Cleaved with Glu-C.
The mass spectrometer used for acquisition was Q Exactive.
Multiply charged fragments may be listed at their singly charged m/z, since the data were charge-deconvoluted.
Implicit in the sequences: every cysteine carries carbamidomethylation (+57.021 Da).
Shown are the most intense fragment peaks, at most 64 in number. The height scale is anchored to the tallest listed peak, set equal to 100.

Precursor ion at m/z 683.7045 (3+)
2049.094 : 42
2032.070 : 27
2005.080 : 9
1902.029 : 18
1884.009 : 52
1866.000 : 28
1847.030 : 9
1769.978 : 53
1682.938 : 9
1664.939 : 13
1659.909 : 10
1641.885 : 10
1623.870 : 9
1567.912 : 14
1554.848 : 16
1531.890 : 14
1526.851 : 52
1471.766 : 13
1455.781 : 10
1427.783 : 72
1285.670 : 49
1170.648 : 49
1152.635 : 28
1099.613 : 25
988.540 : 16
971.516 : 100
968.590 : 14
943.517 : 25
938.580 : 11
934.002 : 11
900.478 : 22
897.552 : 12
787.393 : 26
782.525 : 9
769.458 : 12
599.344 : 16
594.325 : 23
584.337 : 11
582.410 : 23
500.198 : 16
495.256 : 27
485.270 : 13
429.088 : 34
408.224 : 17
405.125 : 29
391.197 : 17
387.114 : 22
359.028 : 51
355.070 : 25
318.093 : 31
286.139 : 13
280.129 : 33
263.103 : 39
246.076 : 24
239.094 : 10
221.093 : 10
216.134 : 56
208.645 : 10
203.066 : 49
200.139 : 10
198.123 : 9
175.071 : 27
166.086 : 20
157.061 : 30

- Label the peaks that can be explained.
  166.086: y1 | 280.129: y2 | 408.224: y3 | 495.256: y4 | 594.325: y5 | 1531.890: y14 | 1847.030: y17 | 203.066: b2 | 318.093: b3 | 405.125: b4 | 787.393: b7 | 900.478: b8 | 971.516: b9 | 1099.613: b10 | 1170.648: b11 | 1285.670: b12 | 1455.781: b14 | 1554.848: b15 | 1641.885: b16 | 1769.978: b17 | 1884.009: b18 | 263.103: y2-NH3 | 391.197: y3-NH3 | 387.114: b4-H2O | 500.198: b5-H2O | 1152.635: b11-H2O | 1623.870: b16-H2O | 1866.000: b18-H2O | 934.002: b18-NH3++ | 175.071: a2 | 943.517: a9 | 1427.783: a14 | 1526.851: a15 | 2049.094: precursor | 198.123: SK-H2O internal | 200.139: AK internal | 216.134: SK internal | 286.139: DGI internal

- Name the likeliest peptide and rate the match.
  * SDDSILRLAKADGIVSKNF - 0.99

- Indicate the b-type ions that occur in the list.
  b2, b3, b4, b7, b8, b9, b10, b11, b12, b14, b15, b16, b17 and b18.

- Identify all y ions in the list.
  y1, y2, y3, y4, y5, y14 and y17.

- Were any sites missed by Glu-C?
  No site was missed.

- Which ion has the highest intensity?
  m/z 971.516, ion b9, the first 9 residues (SDDSILRLA), charge 1+.